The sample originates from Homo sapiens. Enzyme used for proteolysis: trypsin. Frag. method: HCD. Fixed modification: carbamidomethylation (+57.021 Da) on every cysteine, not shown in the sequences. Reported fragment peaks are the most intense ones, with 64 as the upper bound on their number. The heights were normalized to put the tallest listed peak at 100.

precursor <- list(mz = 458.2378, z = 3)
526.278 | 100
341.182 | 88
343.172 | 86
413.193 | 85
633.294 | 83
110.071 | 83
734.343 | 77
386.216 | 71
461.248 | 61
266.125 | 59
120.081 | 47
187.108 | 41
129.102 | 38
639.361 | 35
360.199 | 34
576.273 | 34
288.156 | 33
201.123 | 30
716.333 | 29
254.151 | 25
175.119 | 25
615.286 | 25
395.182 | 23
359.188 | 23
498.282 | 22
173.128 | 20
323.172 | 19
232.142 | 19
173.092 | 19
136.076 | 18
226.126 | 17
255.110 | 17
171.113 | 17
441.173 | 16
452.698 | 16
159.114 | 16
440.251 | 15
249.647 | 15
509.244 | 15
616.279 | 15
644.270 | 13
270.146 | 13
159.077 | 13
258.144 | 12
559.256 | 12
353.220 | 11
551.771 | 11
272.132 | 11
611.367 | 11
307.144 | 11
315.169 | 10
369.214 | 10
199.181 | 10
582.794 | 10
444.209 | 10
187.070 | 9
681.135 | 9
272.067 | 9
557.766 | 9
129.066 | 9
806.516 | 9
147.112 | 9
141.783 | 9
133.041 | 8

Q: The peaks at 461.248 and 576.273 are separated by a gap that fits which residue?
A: Between the peaks lies a gap of 115.025, matching aspartate (D), for which the residue mass is 115.027.

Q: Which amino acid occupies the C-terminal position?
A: R (arginine).

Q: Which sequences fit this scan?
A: HQFLLTGDTQGR
Confidence: confident

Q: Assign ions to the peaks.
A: 175.119 is y1, 232.142 is y2, 360.199 is y3, 461.248 is y4, 576.273 is y5, 633.294 is y6, 734.343 is y7, 266.125 is b2, 413.193 is b3, 526.278 is b4, 639.361 is b5, 343.172 is y3-NH3, 615.286 is y6-H2O, 716.333 is y7-H2O, 395.182 is b3-H2O, 498.282 is a4, 611.367 is a5, 159.077 is internal-TG, 110.071 is immonium H, 120.081 is immonium F

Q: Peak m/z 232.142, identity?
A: m/z: 232.142 | Ion: y2 | Description: the last 2 residues (GR), charge 1+